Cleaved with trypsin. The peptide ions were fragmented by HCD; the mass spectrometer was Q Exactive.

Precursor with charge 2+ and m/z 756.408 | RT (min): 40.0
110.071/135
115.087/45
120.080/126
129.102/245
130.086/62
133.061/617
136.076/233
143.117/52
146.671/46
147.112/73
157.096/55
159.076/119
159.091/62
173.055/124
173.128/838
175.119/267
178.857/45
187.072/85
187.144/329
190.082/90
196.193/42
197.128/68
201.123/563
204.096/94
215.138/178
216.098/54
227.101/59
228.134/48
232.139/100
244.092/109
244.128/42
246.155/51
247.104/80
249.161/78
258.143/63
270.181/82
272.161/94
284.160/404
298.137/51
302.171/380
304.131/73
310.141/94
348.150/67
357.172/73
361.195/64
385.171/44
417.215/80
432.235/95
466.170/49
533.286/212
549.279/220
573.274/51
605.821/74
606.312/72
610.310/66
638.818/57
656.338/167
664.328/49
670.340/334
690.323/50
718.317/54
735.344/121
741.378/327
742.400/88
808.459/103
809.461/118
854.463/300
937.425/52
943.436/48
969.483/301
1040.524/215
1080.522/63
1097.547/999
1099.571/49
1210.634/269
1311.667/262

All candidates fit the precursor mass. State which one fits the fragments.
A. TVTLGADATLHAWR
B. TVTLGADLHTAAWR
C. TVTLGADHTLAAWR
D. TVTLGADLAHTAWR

Option D. How many b and y ions does each candidate match? 14 for A, 15 for B, 14 for C and 17 for D.

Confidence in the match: good
Ion assignments:
110.071	imm H
159.076	int(AD-28)
159.091	imm W
173.128	a2
175.119	y1
187.072	int(AD)
187.144	int(TL-28)
197.128	int(TL-18)
201.123	b2
215.138	int(TL)
244.092	int(GAD)
272.161	int(TLG)
284.160	b3-18
302.171	b3
361.195	y2
432.235	y3
533.286	y4
549.279	y10^2
605.821	y11^2
656.338	y12^2
670.340	y5
741.378	y6
854.463	y7
969.483	y8
1040.524	y9
1080.522	y10-17
1097.547	y10
1210.634	y11
1311.667	y12